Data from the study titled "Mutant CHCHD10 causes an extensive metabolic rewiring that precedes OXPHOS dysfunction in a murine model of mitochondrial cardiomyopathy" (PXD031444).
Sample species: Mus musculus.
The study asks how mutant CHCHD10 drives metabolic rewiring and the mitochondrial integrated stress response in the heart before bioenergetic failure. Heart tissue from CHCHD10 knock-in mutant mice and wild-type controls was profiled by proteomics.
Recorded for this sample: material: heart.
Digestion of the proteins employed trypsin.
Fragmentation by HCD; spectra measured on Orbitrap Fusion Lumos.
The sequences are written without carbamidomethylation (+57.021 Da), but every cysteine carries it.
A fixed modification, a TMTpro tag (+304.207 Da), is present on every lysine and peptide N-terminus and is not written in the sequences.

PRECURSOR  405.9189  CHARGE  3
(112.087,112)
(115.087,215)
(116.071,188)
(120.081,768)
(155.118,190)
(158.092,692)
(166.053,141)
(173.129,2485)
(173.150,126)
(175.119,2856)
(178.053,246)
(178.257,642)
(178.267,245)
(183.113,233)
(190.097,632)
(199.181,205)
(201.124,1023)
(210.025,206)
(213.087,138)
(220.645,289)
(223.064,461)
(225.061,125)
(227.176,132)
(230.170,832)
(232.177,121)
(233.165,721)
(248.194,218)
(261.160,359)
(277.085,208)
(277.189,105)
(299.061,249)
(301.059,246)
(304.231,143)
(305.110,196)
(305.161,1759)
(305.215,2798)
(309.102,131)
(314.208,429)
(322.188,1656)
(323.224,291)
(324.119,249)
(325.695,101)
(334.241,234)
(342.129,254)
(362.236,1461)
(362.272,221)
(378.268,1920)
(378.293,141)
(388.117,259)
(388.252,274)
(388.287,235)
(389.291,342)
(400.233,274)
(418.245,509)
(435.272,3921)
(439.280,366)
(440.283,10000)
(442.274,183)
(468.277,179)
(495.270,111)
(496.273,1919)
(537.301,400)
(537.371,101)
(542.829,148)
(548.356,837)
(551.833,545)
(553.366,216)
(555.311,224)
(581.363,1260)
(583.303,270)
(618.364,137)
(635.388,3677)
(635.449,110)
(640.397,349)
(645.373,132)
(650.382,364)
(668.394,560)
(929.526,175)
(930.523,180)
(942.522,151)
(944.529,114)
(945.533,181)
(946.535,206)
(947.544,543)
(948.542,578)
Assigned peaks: 175.119 is y1 | 322.188 is y2 | 435.272 is y3 | 548.356 is y4 | 635.388 is y5 | 581.363 is b2 | 668.394 is b3 | 158.092 is y1-NH3 | 305.161 is y2-NH3 | 418.245 is y3-NH3 | 618.364 is y5-NH3 | 650.382 is b3-H2O | 553.366 is a2 | 640.397 is a3 | 314.208 is int(SLL) | 112.087 is immonium R-NH3 | 120.081 is immonium F | 305.215 is cleaved tag
Best match: LYSLLFR, 0.98
Chemical formula: C53[13C]7H95N11[15N]2O13
Theoretical neutral mass: 1214.7348 Da
Precursor error: +0.1 ppm
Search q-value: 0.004
Organism: Mus musculus
Residues whose order the peaks leave open: L1-Y2